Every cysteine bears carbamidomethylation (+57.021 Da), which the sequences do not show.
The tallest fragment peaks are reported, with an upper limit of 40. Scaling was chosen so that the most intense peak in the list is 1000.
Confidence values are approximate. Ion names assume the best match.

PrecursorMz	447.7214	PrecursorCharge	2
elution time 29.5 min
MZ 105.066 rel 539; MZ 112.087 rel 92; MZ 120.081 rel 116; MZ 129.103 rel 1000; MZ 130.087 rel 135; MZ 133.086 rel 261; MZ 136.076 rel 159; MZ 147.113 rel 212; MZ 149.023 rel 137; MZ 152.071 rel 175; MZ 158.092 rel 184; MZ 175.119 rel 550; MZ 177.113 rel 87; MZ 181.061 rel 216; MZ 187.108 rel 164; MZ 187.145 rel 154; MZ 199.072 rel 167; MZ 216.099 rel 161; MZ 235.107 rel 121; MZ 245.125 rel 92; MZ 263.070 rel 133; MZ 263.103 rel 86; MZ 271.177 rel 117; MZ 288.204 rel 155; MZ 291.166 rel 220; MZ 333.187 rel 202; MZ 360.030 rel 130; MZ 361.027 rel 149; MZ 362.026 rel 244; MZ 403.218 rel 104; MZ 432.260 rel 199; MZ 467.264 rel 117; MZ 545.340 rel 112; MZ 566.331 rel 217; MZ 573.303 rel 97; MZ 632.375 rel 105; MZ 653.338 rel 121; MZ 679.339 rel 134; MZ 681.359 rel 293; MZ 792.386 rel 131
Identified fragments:
* 112.087 = R-NH3 immonium
* 158.092 = y1-NH3
* 175.119 = y1
* 199.072 = b2-CH4SO
* 245.125 = y2-NH3
* 263.070 = b2
* 333.187 = y3
* 432.260 = y4
* 545.340 = y5
* 632.375 = y6
Candidate: M(+15.99)DSLVASR
Estimated confidence: 0.99
Formula: C35H63N11O14S | Bonds covered: 5 of 7 | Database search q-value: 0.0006 | Neutral mass: 893.428 Da | Residues whose order the peaks leave open: M1-D2, A6-S7

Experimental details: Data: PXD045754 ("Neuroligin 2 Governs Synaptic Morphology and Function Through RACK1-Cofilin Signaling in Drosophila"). The sample originates from Drosophila melanogaster. The study asks how Drosophila Neuroligin 2 (DNlg2) controls F-actin assembly at the neuromuscular junction. Mass spectrometry was used to find DNlg2-interacting proteins. One experiment used GFP-Trap pull-down of EGFP-tagged DNlg2 against a GFP-only control. The other used GST pull-downs of the extracellular and intracellular DNlg2 fragments incubated with adult fly head lysate. Sample conditions: extract: affinity pull-down. Proteins were subjected to digestion with trypsin. Spectra were recorded on Q Exactive using HCD fragmentation.